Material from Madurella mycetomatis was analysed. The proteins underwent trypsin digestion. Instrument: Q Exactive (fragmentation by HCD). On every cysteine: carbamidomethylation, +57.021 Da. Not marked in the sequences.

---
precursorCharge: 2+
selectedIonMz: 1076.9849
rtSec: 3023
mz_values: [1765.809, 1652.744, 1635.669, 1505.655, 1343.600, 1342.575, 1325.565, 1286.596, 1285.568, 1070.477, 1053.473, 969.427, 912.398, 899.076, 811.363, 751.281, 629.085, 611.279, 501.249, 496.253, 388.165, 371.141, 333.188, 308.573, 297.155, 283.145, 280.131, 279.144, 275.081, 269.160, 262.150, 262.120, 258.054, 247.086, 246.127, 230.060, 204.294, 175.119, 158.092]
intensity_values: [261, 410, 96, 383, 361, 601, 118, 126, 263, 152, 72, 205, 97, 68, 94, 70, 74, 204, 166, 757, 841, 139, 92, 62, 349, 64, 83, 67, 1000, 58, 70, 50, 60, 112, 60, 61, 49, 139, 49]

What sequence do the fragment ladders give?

The precursor at m/z 1076.9849, charge 2+, has a neutral mass of 2151.955 Da.

y series, reading in from the C-terminus, initial value water plus a proton (19.018):
y1 175.119: +156.101 = R
y2 262.150: +87.031 = S
y3 333.188: +71.038 = A
y4 496.253: +163.065 = Y
y5 611.279: +115.026 = D
y7 811.363: +200.084 = maybe A + E; order not shown
y8 912.398: +101.035 = T
y9 969.427: +57.029 = G
y10 1070.477: +101.050 = T
y12 1285.568: +215.091 = maybe N + T, or Q + S; order not shown
y13 1342.575: +57.007 = G
y14 1505.655: +163.080 = Y
y16 1765.809: +260.154 = maybe F + L/I; order not shown
Gap between the last y ion and the whole peptide (MH+): 387.15 = an unresolved gap

b series (read from the N-terminus; start 1.007, a proton):
b2 275.081: +274.074 = maybe C(+57.02) + N; order not shown
b3 388.165: +113.084 = L/I
b4 501.249: +113.084 = L/I

From b 501.249, y 1505.655 and the neutral mass: 147.07 = F

These singly charged ions give only part of the sequence: [gap 274.074]LLFYG[gap 215.091]TGT[gap 200.084]DYASR. L is written for L/I.

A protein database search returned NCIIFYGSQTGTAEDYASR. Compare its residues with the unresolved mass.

NC(+57.02) weighs 274.074, for the gap of 274.074.
SQ weighs 215.091, for the gap of 215.091.
AE weighs 200.080, for the gap of 200.084.
Total: 2151.953 Da calculated, 2151.955 Da from the precursor.

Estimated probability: 0.99
Assigned peaks: 275.081 b2 | 388.165 b3 | 496.253 y4 | 1342.575 y13 | 1505.655 y14 | 1285.568 y12 | 1765.809 y16 | 969.427 y9 | 611.279 y5 | 501.249 b4 | 1070.477 y10 | 371.141 b3-NH3 | 175.119 y1 | 247.086 a2 | 912.398 y8 | 811.363 y7 | 333.188 y3 | 262.150 y2 | 258.054 b2-NH3 | 158.092 y1-NH3